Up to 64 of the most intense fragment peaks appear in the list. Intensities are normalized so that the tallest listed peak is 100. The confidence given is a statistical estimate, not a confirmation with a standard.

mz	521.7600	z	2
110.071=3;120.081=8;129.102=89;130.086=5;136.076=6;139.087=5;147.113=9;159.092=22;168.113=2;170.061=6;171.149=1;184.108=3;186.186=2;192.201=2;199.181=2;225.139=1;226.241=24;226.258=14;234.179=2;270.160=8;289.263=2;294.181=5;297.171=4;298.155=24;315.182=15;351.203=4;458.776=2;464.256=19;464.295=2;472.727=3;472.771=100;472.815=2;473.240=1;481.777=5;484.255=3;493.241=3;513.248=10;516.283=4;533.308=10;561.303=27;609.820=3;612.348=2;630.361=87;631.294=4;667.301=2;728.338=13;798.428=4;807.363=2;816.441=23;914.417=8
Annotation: 147.113 y1 +K, 294.181 y2 +F, 351.203 y3 +G, 728.338 y6 +PS(ph)L, 914.417 y7 +W, 315.182 b2 +KW, 129.102 y1-H2O, 130.086 y1-NH3, 533.308 y5-H3PO4, 630.361 y6-H3PO4, 816.441 y7-H3PO4, 297.171 b2-H2O, 298.155 b2-NH3, 798.428 b7-H3PO4, 472.771 precursor-H3PO4²⁺, 513.248 precursor-NH3²⁺, 120.081 imm F, 159.092 imm W
Proposed sequence: KWPS(ph)LGFK
P(correct): 99%
PTMs: phosphorylation on S4
Chemical formula: C48H72N11O13P
Theoretical neutral mass: 1041.5049 Da
Bonds covered: 5 of 7
From protein: Protein KINESIN LIGHT CHAIN-RELATED 1 (KLCR1, O81629)
Residues: 601-608
Precursor neutral mass: 1041.505 Da
Residues whose order the peaks leave open: P3-L5

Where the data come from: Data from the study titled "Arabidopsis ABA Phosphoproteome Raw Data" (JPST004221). This one is from Arabidopsis thaliana. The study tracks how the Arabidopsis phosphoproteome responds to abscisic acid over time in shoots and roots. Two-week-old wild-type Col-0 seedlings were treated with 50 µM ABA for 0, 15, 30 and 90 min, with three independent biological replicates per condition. The sample: strain: Col-0; genotype: wild type; material: shoot; treatment: abscisic acid (ABA); dose: 50 µM; time: 90 min; extract: phosphopeptide enrichment (HAMMOC). Proteins were subjected to digestion with trypsin. Spectra were acquired by HCD fragmentation; the instrument was Q Exactive.